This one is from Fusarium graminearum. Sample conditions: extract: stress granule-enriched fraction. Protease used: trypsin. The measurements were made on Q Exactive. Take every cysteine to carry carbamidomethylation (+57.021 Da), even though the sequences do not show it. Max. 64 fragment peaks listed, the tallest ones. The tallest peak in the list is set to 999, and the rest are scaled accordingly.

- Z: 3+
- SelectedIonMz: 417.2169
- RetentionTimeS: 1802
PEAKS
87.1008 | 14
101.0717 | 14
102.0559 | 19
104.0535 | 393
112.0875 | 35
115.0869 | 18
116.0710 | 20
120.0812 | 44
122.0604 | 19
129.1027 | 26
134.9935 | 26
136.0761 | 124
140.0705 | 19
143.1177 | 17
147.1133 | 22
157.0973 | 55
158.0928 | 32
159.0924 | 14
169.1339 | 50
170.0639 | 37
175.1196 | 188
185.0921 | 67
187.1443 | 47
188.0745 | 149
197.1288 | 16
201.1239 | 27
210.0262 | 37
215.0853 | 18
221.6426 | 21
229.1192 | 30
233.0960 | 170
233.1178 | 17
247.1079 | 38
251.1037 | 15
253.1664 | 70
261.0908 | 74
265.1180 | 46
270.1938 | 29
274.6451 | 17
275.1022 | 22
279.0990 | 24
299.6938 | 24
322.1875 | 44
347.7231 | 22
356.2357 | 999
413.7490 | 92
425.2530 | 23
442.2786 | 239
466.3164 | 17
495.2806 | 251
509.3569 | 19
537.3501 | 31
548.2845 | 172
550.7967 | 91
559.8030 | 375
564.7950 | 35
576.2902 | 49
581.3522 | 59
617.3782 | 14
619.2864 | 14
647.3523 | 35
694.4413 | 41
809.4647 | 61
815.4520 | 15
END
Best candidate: MEYDIRPVAR
Reliability: 0.99
Next best: none in contention
Chemical formula: C54H88N16O16S
Theoretical neutral mass: 1248.6285 Da
Matched intensity: 77%
Bonds covered: 7 of 9
Taxon: Gibberella zeae
Measured neutral mass: 1248.629 Da
Order not fixed by the main ion series: P7-A9
Annotation: [(102.0559, "immonium E"), (104.0535, "immonium M"), (112.0875, "immonium R-NH3"), (136.0761, "immonium Y"), (158.0928, "y1-NH3"), (169.1339, "internal PV-CO"), (175.1196, "y1"), (197.1288, "internal PV"), (201.1239, "internal DI-CO"), (221.6426, "y4++"), (229.1192, "internal DI"), (233.0960, "a2"), (251.1037, "internal YD-CO"), (261.0908, "b2"), (270.1938, "internal IR"), (279.0990, "internal YD"), (299.6938, "y5++"), (347.7231, "y6-NH3++"), (356.2357, "y6++"), (413.7490, "y7++"), (425.2530, "y4-NH3"), (442.2786, "y4"), (466.3164, "internal IRPV"), (495.2806, "y8++"), (548.2845, "internal YDIR"), (550.7967, "y9-H2O++"), (559.8030, "y9++"), (581.3522, "y5-NH3"), (694.4413, "y6-NH3"), (809.4647, "y7-NH3")]